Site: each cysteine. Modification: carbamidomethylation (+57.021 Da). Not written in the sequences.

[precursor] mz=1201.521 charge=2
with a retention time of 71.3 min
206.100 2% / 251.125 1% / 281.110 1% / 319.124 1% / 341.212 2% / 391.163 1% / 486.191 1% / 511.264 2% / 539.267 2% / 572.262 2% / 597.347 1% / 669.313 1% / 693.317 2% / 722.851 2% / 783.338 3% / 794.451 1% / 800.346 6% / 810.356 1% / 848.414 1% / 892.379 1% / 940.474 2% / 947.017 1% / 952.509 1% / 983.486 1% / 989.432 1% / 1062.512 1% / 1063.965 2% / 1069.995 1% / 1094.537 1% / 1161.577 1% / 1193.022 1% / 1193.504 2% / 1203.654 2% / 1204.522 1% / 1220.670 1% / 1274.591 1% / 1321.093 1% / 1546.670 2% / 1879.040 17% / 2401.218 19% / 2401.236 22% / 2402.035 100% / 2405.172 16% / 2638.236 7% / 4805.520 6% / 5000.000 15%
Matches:
1) MFFIEDGQCDIFVNNQCHK - 0.90
Mods: only the fixed ones | Cleavages seen: 5 of 18 | Observed mass: 2401.027 Da | Order not fixed by the main ion series: M1-I4, E5-D6, G7-C9, D10-V13, Q16-K19
Annotated peaks:
* 572.26 = y4
* 800.35 = y6
* 1274.59 = y10
* 810.36 = y13^2
* 539.27 = b4
* 783.34 = b6
* 2402.04 = p

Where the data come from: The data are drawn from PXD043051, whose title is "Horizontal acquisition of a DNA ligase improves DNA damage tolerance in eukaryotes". Sample source (organism): Adineta vaga. Sample conditions: material: whole animal soluble protein extract. The sample was digested using trypsin. The peptides were measured on timsTOF Pro.